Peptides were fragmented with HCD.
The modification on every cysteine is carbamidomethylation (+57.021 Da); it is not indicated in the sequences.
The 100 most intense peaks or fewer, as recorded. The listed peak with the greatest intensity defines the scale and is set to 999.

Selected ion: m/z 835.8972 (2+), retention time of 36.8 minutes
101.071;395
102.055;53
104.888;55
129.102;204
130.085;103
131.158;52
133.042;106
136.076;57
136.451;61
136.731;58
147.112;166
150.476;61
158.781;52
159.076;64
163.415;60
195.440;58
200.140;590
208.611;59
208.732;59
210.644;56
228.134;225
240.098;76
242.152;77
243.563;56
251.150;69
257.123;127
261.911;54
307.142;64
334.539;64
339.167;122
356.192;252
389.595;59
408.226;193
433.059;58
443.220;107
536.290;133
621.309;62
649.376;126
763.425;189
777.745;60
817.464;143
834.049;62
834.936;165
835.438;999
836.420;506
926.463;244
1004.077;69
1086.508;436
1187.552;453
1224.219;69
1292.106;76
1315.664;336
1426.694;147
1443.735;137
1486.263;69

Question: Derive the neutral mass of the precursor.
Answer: Multiplying (m/z − 1.00728) by 2 gives a neutral mass of 1669.780 Da.

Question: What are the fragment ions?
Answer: 147.112 (y1); 408.226 (y4); 536.290 (y5); 649.376 (y6); 763.425 (y7); 926.463 (y8); 1086.508 (y9); 1187.552 (y10); 228.134 (b2); 356.192 (b3); 129.102 (y1-H2O); 130.085 (y1-NH3); 339.167 (b3-NH3); 200.140 (a2); 242.152 (internal-LQ); 257.123 (internal-QQ); 101.071 (immonium Q); 133.042 (immonium C(cam)); 136.076 (immonium Y)

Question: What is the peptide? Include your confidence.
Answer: NLQQTCYNLQGGFK, 0.99

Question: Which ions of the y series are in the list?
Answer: y1, y4, y5, y6, y7, y8, y9 and y10.

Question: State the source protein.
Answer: Fibulin-5 (FBLN5, Q9UBX5), residues 300 to 313.